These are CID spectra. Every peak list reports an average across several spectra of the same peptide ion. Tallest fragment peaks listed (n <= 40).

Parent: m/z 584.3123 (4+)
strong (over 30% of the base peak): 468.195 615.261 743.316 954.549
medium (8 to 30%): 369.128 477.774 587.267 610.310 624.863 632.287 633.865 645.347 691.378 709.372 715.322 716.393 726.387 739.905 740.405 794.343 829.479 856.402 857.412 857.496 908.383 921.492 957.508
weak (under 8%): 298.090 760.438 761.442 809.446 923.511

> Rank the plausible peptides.
HC[Carbamidomethyl]AVFQIPDPSKPPGTVASVVK
Estimated probability: 99%

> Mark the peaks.
y10 954.55; b6 743.32; b4 468.20; b5 615.26; y13^2 633.87; y9 857.50; y10^2 477.77; y15^2+i 740.41; y15^2 739.91; y14^2 691.38; b3 369.13; a5 587.27; b7+i 857.41; b7 856.40; y13-18^2 624.86; a6 715.32; y8 760.44; b2 298.09

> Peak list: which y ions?
y8, y9, y10, y13, y14 and y15.

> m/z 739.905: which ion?
That's y15^2 at m/z 739.905, in other words the last 15 residues (PDPSKPPGTVASVVK), charge 2+.